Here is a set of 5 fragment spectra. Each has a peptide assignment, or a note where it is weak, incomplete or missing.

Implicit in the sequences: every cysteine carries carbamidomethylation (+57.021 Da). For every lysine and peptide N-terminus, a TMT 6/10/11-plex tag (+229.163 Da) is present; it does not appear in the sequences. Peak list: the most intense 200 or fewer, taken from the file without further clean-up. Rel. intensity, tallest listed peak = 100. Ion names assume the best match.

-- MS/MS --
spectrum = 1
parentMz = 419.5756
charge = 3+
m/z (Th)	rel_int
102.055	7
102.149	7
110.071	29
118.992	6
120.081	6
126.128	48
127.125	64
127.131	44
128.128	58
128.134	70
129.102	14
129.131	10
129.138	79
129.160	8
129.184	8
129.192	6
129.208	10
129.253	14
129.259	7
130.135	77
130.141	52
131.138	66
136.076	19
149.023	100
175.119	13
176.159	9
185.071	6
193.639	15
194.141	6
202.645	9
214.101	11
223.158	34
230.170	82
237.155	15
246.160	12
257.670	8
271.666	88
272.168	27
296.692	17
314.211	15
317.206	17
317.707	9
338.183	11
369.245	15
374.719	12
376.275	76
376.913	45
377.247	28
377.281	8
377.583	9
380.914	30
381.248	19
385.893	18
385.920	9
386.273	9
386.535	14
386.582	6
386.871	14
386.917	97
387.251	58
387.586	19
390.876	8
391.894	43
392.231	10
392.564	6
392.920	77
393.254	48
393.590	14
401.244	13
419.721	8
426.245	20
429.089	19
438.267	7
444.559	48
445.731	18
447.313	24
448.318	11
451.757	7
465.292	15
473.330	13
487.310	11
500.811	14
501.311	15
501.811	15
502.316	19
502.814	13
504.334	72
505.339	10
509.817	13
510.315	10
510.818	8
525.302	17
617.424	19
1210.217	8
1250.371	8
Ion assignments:
y1: 376.275
y2: 447.313
y3: 504.334
y4: 617.424
b1: 386.273
b1 2+: 193.639
b2 2+: 237.155
y3-NH3: 487.310
b3-H3PO4 2+: 271.666
prec-H3PO4 3+: 386.917
tag ion: 230.170
tag reporter: 126.128
tag reporter: 127.125
tag reporter: 127.131
tag reporter: 128.128
tag reporter: 128.134
tag reporter: 129.131
tag reporter: 129.138
tag reporter: 130.135
tag reporter: 130.141
tag reporter: 131.138
b1 2+ iso1: 194.141
b3-H3PO4 2+ iso1: 272.168
y1 iso1: 377.281
prec-H3PO4 3+ iso1: 387.251
prec-H3PO4 3+ iso2: 387.586
y2 iso1: 448.318
y3 iso1: 505.339
Likeliest peptide: RSS(ph)IGAK
ID confidence: likely
Not ruled out: RSS(ph)LGAK - long shot
The sequence fits with Ile and with Leu.

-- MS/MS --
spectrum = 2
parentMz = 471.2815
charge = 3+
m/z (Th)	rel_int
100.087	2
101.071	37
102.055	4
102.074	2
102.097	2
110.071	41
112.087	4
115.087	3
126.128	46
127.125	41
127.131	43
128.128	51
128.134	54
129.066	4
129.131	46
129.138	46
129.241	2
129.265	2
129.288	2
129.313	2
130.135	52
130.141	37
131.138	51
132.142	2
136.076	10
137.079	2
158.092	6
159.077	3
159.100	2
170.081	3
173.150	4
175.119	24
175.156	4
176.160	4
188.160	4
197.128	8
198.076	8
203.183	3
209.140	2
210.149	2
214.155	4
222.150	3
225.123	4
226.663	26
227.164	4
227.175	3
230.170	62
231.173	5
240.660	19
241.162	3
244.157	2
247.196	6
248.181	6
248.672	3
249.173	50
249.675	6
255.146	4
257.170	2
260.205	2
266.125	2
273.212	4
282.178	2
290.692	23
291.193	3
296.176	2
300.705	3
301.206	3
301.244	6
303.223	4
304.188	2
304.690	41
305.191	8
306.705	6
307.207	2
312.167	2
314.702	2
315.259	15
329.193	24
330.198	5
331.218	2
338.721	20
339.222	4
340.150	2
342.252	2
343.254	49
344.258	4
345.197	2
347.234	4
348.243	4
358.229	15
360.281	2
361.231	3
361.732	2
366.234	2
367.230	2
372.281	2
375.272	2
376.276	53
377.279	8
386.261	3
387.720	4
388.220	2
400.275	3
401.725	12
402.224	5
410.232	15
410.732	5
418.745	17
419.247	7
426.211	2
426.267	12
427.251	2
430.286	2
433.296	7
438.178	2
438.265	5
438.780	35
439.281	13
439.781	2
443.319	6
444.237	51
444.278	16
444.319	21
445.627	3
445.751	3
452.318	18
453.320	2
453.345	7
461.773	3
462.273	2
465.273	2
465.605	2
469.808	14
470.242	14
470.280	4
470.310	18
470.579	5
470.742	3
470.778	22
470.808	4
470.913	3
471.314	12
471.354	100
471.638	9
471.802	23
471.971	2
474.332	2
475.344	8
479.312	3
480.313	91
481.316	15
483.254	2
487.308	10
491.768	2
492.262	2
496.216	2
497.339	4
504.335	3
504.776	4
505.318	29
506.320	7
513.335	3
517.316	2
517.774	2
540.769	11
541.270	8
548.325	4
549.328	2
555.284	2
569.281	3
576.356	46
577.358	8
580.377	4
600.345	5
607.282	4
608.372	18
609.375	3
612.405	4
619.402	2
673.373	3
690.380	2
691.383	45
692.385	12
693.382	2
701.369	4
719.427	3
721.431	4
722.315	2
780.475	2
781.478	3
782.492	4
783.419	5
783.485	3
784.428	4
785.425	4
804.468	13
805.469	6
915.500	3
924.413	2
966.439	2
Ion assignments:
y1: 376.276
y2: 505.318
y3: 576.356
y4: 691.383
y5: 804.468
b1: 343.254
b2: 480.313
b2 2+: 240.660
b3: 608.372
b3 2+: 304.690
b4 2+: 361.231
b5 2+: 418.745
y2-H2O: 487.308
y2-H2O 2+: 244.157
y4-H2O: 673.373
y6-NH3: 915.500
b3-NH3 2+: 296.176
b5-NH3 2+: 410.232
b6-NH3 2+: 445.751
a1: 315.259
a2: 452.318
a3: 580.377
prec-NH3 3+: 465.605
internal HQ: 266.125
imm. Q: 101.071
imm. E: 102.055
imm. H: 110.071
tag ion: 230.170
tag reporter: 126.128
tag reporter: 127.125
tag reporter: 127.131
tag reporter: 128.128
tag reporter: 128.134
tag reporter: 129.131
tag reporter: 129.138
tag reporter: 130.135
tag reporter: 130.141
tag reporter: 131.138
imm. Q iso1: 102.074
tag reporter iso1: 132.142
tag ion iso1: 231.173
b2 2+ iso1: 241.162
b3 2+ iso1: 305.191
b1 iso1: 344.258
b4 2+ iso1: 361.732
y1 iso1: 377.279
b5-NH3 2+ iso1: 410.732
b5 2+ iso1: 419.247
a2 iso1: 453.320
b2 iso1: 481.316
y2 iso1: 506.320
y3 iso1: 577.358
b3 iso1: 609.375
y4 iso1: 692.385
y4 iso2: 693.382
y5 iso1: 805.469
Likeliest peptide: LHQLDAEK
ID confidence: near certain
Not ruled out: none
Bonds covered: 7 of 7 | Protein match: Tripeptidyl-peptidase 2 (Tpp2, Q64560) | Residues: 1060-1067

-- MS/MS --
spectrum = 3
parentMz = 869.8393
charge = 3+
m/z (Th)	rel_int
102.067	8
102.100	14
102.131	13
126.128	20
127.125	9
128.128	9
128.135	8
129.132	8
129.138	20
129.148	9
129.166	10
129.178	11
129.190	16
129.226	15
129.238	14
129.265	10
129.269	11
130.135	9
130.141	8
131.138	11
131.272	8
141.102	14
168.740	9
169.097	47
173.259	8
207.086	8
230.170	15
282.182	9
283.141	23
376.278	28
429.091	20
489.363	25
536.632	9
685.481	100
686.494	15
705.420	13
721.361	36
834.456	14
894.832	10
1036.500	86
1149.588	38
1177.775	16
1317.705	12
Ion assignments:
y1: 376.278
y2: 489.363
y4: 685.481
b5: 721.361
b8: 1036.500
b9: 1149.588
internal PA-CO: 141.102
internal PA: 169.097
internal IPA: 282.182
internal PAN: 283.141
tag ion: 230.170
tag reporter: 126.128
tag reporter: 127.125
tag reporter: 128.128
tag reporter: 128.135
tag reporter: 129.132
tag reporter: 129.138
tag reporter: 130.135
tag reporter: 130.141
tag reporter: 131.138
Likeliest peptide: TSSTDLSDIPALPANPIPVIK
ID confidence: very likely
Not ruled out: none
Bonds covered: 6 of 20 | Protein match: Poly(A) polymerase (Papola, A0A8I6A6U9) | Residues: 725-745

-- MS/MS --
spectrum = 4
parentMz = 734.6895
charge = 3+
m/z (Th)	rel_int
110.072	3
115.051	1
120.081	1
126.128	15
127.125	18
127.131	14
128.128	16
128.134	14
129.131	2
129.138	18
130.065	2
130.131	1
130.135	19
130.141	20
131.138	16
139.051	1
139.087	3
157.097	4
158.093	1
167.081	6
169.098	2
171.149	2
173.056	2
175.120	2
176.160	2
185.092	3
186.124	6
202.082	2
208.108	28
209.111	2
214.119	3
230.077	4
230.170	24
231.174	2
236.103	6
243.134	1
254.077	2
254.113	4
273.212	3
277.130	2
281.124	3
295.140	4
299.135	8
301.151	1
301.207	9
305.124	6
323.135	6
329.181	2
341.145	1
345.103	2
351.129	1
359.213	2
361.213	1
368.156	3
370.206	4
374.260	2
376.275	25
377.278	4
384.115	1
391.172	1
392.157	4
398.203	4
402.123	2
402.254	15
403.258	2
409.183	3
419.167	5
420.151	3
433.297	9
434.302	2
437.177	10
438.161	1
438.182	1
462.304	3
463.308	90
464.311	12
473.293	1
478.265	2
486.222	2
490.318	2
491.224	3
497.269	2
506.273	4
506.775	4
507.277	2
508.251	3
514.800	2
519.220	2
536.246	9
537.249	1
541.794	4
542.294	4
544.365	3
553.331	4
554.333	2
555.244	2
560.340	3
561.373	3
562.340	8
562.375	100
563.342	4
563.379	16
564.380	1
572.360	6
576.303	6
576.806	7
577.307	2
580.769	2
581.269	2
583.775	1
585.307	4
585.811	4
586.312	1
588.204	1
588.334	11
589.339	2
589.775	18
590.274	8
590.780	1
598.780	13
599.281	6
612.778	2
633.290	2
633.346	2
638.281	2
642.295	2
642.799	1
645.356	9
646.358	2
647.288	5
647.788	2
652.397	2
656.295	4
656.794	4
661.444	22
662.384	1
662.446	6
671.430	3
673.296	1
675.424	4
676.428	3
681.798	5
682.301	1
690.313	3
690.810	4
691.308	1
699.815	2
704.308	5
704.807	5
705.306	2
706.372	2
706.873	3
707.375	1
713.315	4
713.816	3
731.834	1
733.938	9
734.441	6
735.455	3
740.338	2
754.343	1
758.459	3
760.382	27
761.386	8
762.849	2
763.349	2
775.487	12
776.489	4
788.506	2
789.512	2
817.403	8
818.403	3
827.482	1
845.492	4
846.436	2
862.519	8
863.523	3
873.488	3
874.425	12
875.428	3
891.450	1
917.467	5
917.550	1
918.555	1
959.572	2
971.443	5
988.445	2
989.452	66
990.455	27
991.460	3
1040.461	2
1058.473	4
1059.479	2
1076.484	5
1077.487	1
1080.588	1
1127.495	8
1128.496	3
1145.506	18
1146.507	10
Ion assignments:
y1: 376.275
y2: 463.308
y3: 562.375
y4: 661.444
y5: 775.487
y6: 862.519
y7: 959.572
b1: 301.207
b2: 402.254
b3: 588.334
b4: 645.356
b5: 760.382
b6: 817.403
b7: 874.425
b8: 989.452
b9: 1076.484
y3-H2O: 544.365
y5-NH3: 758.459
y6-NH3: 845.492
y8-H3PO4 2+: 514.800
b8-H2O: 971.443
b9-H2O: 1058.473
b10-H3PO4: 1145.506
a1: 273.212
a2: 374.260
a3: 560.340
a7: 846.436
internal GG: 115.051
internal PS-CO: 157.097
internal PS-H2O: 167.081
internal GD: 173.056
internal PS: 185.092
internal NV-CO: 186.124
internal SN: 202.082
internal NV: 214.119
internal GDG: 230.077
internal PSN-H2O: 281.124
internal PSN: 299.135
internal SNV: 301.151
internal DGGD: 345.103
internal PSNV: 398.203
internal PSNVV: 497.269
tag ion: 230.170
tag reporter: 126.128
tag reporter: 127.125
tag reporter: 127.131
tag reporter: 128.128
tag reporter: 128.134
tag reporter: 129.131
tag reporter: 129.138
tag reporter: 130.131
tag reporter: 130.135
tag reporter: 130.141
tag reporter: 131.138
tag ion iso1: 231.174
y1 iso1: 377.278
b2 iso1: 403.258
y2 iso1: 464.311
y3 iso1: 563.379
y3 iso2: 564.380
b3 iso1: 589.339
b4 iso1: 646.358
y4 iso1: 662.446
b5 iso1: 761.386
y5 iso1: 776.489
b6 iso1: 818.403
y6 iso1: 863.523
b7 iso1: 875.428
b8 iso1: 990.455
b8 iso2: 991.460
b9-H2O iso1: 1059.479
b9 iso1: 1077.487
b10-H3PO4 iso1: 1146.507
Likeliest peptide: ATWGDGGDSS(ph)PSNVVSK
ID confidence: very likely
Not ruled out: none
Bonds covered: 16 of 16 | Protein match: Synaptosomal-associated protein 23 (Snap23, O70377) | Residues: 101-117

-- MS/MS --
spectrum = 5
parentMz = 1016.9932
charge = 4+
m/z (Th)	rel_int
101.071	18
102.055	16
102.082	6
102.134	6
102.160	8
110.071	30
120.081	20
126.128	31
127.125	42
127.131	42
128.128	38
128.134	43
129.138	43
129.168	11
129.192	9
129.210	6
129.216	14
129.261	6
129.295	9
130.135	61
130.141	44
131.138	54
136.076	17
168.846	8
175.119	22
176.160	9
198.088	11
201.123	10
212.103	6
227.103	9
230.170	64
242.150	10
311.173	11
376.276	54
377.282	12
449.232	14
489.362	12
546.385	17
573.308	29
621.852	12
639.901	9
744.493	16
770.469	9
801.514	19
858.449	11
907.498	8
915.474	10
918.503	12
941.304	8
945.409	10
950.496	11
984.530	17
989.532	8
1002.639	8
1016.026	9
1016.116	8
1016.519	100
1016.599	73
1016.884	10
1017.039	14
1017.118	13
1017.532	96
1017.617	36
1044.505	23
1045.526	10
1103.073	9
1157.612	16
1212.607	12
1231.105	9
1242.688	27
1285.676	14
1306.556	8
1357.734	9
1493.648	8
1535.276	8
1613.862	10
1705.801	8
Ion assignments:
y1: 376.276
y2: 489.362
y3: 546.385
y5: 744.493
y6: 801.514
y10: 1242.688
y10 2+: 621.852
y11: 1357.734
b3: 573.308
b6: 858.449
b7: 915.474
b8: 1044.505
b9: 1157.612
b10: 1285.676
a8: 1016.519
imm. Q: 101.071
imm. E: 102.055
tag ion: 230.170
tag reporter: 126.128
tag reporter: 127.125
tag reporter: 127.131
tag reporter: 128.128
tag reporter: 128.134
tag reporter: 129.138
tag reporter: 130.135
tag reporter: 130.141
tag reporter: 131.138
y1 iso1: 377.282
Likeliest peptide: EVDPSTGELQS(ph)LQMPESEGPSSLDPSQEGPTGLK
ID confidence: long shot
Not ruled out: EVDPSTGELQSLQMPES(ph)EGPSSLDPSQEGPTGLK - long shot; EVDPSTGELQSLQMPESEGPS(ph)SLDPSQEGPTGLK - long shot; EVDPSTGELQSLQMPESEGPSS(ph)LDPSQEGPTGLK - long shot
The peaks do not settle the modification site.
Protein match: Sequestosome-1 (Sqstm1, O08623) | Residues: 344-377

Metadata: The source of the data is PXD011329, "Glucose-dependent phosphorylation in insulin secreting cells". Derived from Rattus norvegicus. The digesting enzyme was trypsin. Spectra were acquired on LTQ Orbitrap Elite.